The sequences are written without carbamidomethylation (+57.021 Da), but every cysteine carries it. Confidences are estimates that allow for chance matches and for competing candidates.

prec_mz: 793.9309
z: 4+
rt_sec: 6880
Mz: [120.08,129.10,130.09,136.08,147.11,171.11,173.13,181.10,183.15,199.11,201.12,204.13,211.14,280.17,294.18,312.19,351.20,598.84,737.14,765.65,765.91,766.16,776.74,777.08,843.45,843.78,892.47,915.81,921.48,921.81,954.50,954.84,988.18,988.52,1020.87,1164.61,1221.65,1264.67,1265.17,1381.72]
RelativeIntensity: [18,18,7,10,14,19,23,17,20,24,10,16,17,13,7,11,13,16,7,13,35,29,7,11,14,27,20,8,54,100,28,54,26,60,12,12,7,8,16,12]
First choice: LPTVSFSLGGARFTLEGQDYVLRVSQFGK 90%
Modified residues: none | Error: +7.2 ppm | Share of listed intensity explained: 94% | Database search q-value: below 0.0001 | Protein: Lysosomal aspartic protease (LOC113500335, A0A7E5W890) | Organism: Trichoplusia ni | Residues the ladder does not order: S7-L8, G9-D19, Y20-Q26
Fragment annotation:
m/z 120.08: F immonium
m/z 129.10: y1-H2O
m/z 130.09: y1-NH3
m/z 136.08: Y immonium
m/z 147.11: y1
m/z 171.11: int(LG)
m/z 173.13: int(TV-CO)
m/z 181.10: int(PT-H2O)
m/z 183.15: a2
m/z 199.11: int(PT)
m/z 201.12: int(TV)
m/z 204.13: y2
m/z 211.14: b2
m/z 294.18: b3-H2O
m/z 312.19: b3
m/z 351.20: y3
m/z 598.84: y10^2
m/z 765.65: y28^4
m/z 765.91: y28^4 13C
m/z 766.16: y28^4 13C2
m/z 776.74: y21^3
m/z 777.08: y21^3 13C
m/z 843.45: y23^3
m/z 843.78: y23^3 13C
m/z 892.47: y24^3
m/z 921.48: y25^3
m/z 921.81: y25^3 13C
m/z 954.50: y26^3
m/z 954.84: y26^3 13C
m/z 988.18: y27^3
m/z 988.52: y27^3 13C
m/z 1164.61: y21^2
m/z 1264.67: y23^2
m/z 1265.17: y23^2 13C
m/z 1381.72: y25^2

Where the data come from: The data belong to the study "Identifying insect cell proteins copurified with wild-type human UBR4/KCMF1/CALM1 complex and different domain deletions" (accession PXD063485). The material is from Trichoplusia ni. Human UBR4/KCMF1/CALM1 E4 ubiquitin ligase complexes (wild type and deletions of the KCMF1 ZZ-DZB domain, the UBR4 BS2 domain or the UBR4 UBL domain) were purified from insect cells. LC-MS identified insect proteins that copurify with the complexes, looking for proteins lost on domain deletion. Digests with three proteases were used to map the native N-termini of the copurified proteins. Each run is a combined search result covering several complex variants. Experimental condition: strain: High Five cells; material: purified recombinant human UBR4/KCMF1/CALM1 complex with copurified insect proteins; extract: HisTrap affinity and size-exclusion purification. Enzymatic digestion was performed using trypsin. Peptides were fragmented with HCD and the spectra were recorded on Orbitrap Exploris 480.